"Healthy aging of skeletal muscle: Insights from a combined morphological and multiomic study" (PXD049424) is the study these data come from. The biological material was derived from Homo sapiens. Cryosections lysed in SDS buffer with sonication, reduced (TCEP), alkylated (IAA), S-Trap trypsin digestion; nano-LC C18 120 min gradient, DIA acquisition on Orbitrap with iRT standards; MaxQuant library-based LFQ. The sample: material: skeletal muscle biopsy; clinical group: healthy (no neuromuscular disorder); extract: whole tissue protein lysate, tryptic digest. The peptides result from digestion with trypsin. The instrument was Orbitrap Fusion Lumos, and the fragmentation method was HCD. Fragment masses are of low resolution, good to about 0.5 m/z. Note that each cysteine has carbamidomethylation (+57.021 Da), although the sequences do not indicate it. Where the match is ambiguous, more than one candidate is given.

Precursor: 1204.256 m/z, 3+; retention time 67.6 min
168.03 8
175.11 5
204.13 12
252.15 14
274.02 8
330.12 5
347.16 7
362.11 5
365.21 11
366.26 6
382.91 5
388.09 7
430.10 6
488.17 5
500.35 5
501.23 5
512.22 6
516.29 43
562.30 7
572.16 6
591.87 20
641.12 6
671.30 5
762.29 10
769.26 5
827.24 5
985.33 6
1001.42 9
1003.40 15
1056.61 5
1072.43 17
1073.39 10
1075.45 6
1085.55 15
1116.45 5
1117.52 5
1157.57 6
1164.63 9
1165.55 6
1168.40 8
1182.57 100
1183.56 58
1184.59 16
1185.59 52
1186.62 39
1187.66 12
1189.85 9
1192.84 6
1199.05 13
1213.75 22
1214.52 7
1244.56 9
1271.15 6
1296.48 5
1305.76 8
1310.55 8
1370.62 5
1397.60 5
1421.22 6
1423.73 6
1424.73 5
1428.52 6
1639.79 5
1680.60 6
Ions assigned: {"175.11": "y(1) +R", "430.10": "y(4) +SPA", "1085.55": "y(11)", "1182.57": "y(12) +P", "591.87": "y(12)++", "1310.55": "y(13) +K", "1423.73": "y(14) +L", "1639.79": "y(16) +TD", "1213.75": "y(24)++", "1305.76": "y(26)++ +AL", "1428.52": "y(28)++ +NM", "1680.60": "y(32)++", "252.15": "b(2) +HN", "365.21": "b(3) +L", "512.22": "b(4) +F", "1001.42": "b(8)", "1072.43": "b(9) +A", "1185.59": "b(10) +L", "1164.63": "y(12)-H2O", "347.16": "b(3)-H2O", "1157.57": "a(10)", "1073.39": "b(9) iso1", "1183.56": "y(12) iso1", "1186.62": "b(10) iso1", "1424.73": "y(14) iso1"}
ID: HNLFEDNMALPSESVSSLTDLKPPTGSNQASPAR
Confidence: secure
Modifications: none
Theoretical neutral mass: 3609.7369 Da
Intensity explained: 59%
Cleavages seen: 14 of 33
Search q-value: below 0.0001